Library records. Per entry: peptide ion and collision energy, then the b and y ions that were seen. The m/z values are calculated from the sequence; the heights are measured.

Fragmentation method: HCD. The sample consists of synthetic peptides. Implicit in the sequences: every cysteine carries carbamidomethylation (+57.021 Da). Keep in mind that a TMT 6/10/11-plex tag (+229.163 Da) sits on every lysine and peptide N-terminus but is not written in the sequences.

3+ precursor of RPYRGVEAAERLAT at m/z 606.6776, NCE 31
> 120.07/38% [y1]
> 191.10/23% [y2]
> 386.27/31% [b1]
> 401.75/54% [b4²⁺]
> 460.29/23% [y4]
> 479.79/8% [b6²⁺]
> 544.31/54% [b7²⁺]
> 579.83/100% [b8²⁺]
> 589.33/15% [y5]
> 660.37/8% [y6]
> 679.87/85% [b10²⁺]
> 716.88/62% [y13²⁺]
> 731.40/31% [y7]
> 814.47/46% [b12²⁺]
> 1016.54/23% [y10]

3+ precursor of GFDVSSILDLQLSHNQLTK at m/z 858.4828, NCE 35
> 287.19/4% [b1]
> 376.28/37% [y1]
> 434.26/6% [b2]
> 477.32/52% [y2]
> 485.29/32% [y6²⁺]
> 528.80/16% [y7²⁺]
> 549.29/51% [b3]
> 585.35/13% [y8²⁺]
> 590.41/43% [y3]
> 648.36/22% [b4]
> 649.37/7% [y9²⁺]
> 705.92/18% [y10²⁺]
> 718.47/35% [y4]
> 735.39/19% [b5]
> 763.43/4% [y11²⁺]
> 819.97/4% [y12²⁺]
> 822.42/54% [b6]
> 832.51/79% [y5]
> 871.47/7% [b14²⁺]
> 928.49/13% [b15²⁺]
> 935.50/48% [b7]
> 963.55/3% [y15²⁺]
> 969.57/36% [y6]
> 992.52/11% [b16²⁺]
> 1013.08/5% [y16²⁺]
> 1048.59/25% [b8]
> 1049.06/4% [b17²⁺]
> 1056.60/52% [y7]
> 1099.59/3% [b18²⁺]
> 1163.61/100% [b9]
> 1169.68/25% [y8]
> 1276.70/31% [b10]
> 1297.74/9% [y9]
> 1404.76/31% [b11]
> 1410.83/3% [y10]
> 1517.84/10% [b12]
> 1525.85/7% [y11]
> 1604.87/13% [b13]
> 1638.94/4% [y12]

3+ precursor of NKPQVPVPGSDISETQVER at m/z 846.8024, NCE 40
> 175.12/19% [y1]
> 304.16/3% [y2]
> 344.21/8% [b1]
> 351.24/16% [b2²⁺]
> 399.77/6% [b3²⁺]
> 403.23/2% [y3]
> 463.79/100% [b4²⁺]
> 513.33/55% [b5²⁺]
> 561.86/8% [b6²⁺]
> 611.39/8% [b7²⁺]
> 632.34/12% [y5]
> 659.32/1% [y12²⁺]
> 701.47/13% [b2]
> 761.38/4% [y6]
> 789.46/2% [b11²⁺]
> 798.52/1% [b3]
> 848.41/13% [y7]
> 926.58/13% [b4]
> 961.49/20% [y8]
> 1025.65/8% [b5]
> 1076.52/3% [y9]
> 1163.55/4% [y10]
> 1220.58/8% [y11]
> 1317.63/28% [y12]
> 1416.70/2% [y13]
> 1513.75/9% [y14]

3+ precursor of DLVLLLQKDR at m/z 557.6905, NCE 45
> 175.12/67% [y1]
> 290.15/6% [y2]
> 324.21/2% [y3²⁺]
> 345.20/63% [b1]
> 444.78/3% [y5²⁺]
> 458.28/70% [b2]
> 501.32/3% [y6²⁺]
> 557.35/100% [b3]
> 557.86/5% [y7²⁺]
> 607.40/4% [y8²⁺]
> 647.40/3% [y3]
> 663.94/7% [y9²⁺]
> 670.43/70% [b4]
> 748.98/7% [b9²⁺]
> 775.46/8% [y4]
> 783.52/26% [b5]
> 888.55/13% [y5]
> 896.60/6% [b6]
> 1001.63/12% [y6]
> 1024.66/2% [b7]
> 1114.71/14% [y7]
> 1213.78/4% [y8]
> 1326.87/1% [y9]

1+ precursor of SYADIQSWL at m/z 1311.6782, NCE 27
> 317.20/8% [b1]
> 480.27/13% [b2]
> 533.27/2% [y4]
> 551.30/20% [b3]
> 666.33/100% [b4]
> 779.41/65% [b5]
> 907.47/76% [b6]
> 994.50/59% [b7]
> 995.48/2% [y8]
> 1180.58/38% [b8]